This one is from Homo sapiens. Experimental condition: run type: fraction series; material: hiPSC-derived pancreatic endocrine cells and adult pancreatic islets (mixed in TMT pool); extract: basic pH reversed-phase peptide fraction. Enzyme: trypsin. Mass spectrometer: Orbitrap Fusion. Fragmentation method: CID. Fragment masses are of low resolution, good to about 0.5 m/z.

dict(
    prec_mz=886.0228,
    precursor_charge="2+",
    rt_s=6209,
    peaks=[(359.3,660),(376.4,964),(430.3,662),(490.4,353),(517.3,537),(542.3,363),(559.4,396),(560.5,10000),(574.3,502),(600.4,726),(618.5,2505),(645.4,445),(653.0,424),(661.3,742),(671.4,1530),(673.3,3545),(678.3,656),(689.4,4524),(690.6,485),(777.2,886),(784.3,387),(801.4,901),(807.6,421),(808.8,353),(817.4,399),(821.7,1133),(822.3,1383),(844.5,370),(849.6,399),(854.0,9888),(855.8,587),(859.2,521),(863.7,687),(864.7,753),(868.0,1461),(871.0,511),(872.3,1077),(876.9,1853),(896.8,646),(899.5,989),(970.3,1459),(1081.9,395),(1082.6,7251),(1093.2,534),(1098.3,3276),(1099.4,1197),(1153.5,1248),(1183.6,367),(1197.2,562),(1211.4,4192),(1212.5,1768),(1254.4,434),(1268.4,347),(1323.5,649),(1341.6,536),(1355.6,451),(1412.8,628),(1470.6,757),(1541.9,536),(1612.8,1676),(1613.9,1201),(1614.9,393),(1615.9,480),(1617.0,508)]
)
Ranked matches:
* (+229.16)-EASTAPLAQIPSK(+229.16) (very strong)
Formula: C73[13C]8H137N17[15N]2O24
Calculated monoisotopic mass: 1770.0293 Da
Precursor error: +1.0 ppm
Share of listed intensity explained: 61%
Cleavages seen: 10 of 12
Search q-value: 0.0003
From protein: Long-chain fatty acid transport protein 1 (SLC27A1, Q6PCB7)
Taxon: Homo sapiens
Precursor neutral mass: 1770.031 Da
What each peak is:
376.4 y1
430.3 b2
517.3 b3
560.5 y3
600.4 b4-H2O
618.5 b4
661.3 a5
671.4 b5-H2O or y11²⁺
673.3 y4
689.4 b5
784.3 y5-NH3
801.4 y5
872.3 y6
876.9 parent-H2O²⁺
899.5 b7
970.3 b8
1082.6 y8
1098.3 b9
1099.4 b9 13C
1153.5 y9
1183.6 a10
1211.4 b10
1212.5 b10 13C
1341.6 y11
1412.8 y12